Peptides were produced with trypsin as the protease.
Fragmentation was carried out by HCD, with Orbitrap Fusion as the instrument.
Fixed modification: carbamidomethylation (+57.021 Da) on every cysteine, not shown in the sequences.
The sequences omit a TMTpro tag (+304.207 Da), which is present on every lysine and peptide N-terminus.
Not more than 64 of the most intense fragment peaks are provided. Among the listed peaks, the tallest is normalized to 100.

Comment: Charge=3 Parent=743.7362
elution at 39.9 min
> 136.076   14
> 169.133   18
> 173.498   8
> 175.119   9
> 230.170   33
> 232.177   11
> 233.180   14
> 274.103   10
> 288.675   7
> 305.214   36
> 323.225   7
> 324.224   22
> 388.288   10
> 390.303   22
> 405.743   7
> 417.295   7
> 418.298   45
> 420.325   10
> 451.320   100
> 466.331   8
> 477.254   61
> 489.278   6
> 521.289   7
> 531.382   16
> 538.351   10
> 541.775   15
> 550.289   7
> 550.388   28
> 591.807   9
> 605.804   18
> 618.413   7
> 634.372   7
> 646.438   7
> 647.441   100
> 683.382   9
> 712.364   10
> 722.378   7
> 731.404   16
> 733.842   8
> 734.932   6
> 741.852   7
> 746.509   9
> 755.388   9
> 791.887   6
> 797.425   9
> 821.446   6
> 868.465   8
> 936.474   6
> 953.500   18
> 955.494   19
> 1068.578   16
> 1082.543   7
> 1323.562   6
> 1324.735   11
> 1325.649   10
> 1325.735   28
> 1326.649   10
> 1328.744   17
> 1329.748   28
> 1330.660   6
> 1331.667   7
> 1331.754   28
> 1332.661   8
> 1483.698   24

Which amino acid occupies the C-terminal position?
Lysine, i.e. K.

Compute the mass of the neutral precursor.
2228.187 Da, which is the difference m/z − 1.00728 multiplied by 3.

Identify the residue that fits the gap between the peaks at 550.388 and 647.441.
For a gap of 97.053, the match is proline (P), with residue mass 97.053.

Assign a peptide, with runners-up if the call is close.
RDYVDEQTGDVPVK
Assignment confidence: 0.99

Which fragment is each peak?
451.320 [y1 +K]; 550.388 [y2 +V]; 647.441 [y3 +P]; 324.224 [y3^2+]; 746.509 [y4 +V]; 288.675 [b2^2+ +RD]; 953.500 [b5 +YVD]; 477.254 [b5^2+]; 1082.543 [b6 +E]; 541.775 [b6^2+]; 605.804 [b7^2+ +Q]; 1483.698 [b10 +TGD]; 791.887 [b11^2+ +V]; 722.378 [b3-NH3]; 821.446 [b4-NH3]; 936.474 [b5-NH3]; 733.842 [b10-NH3^2+]; 274.103 [internal TGD]; 136.076 [imm(Y)]; 305.214 [intact tag]

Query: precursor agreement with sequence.
The theoretical m/z is 743.7384, which gives an error of -3.0 ppm.

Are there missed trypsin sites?
It contains 1, located after R1.